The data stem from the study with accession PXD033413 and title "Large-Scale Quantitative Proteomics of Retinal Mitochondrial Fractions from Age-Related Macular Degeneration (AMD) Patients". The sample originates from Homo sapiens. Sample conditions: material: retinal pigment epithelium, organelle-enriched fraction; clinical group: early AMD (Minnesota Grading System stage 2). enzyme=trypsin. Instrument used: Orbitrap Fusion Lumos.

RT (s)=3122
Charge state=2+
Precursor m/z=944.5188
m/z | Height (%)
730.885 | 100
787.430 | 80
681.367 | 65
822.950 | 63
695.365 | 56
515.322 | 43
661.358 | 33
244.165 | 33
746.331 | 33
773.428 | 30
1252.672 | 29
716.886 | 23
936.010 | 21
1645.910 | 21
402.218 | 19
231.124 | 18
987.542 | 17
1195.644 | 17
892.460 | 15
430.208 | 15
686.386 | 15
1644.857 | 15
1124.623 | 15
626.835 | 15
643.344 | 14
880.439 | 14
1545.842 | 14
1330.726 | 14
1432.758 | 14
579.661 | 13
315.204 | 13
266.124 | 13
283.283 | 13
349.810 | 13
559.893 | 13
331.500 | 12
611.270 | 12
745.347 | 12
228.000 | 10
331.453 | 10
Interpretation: RFPVWTISHAGHALAPK, probability 99%
Precursor mass error: -2.0 ppm; Backbone bonds with an ion: 10 of 16; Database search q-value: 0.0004; Species: Homo sapiens; Measured neutral mass: 1887.023 Da
What each peak is:
244.165  y2
315.204  y3
686.386  b5
787.430  b6
987.542  b8
1124.623  b9
1195.644  b10
1252.672  b11
626.835  b11(2+)
695.365  b12(2+)
730.885  b13(2+)
1644.857  b15
822.950  b15(2+)
936.010  prec-NH3(2+)
266.124  internal HAG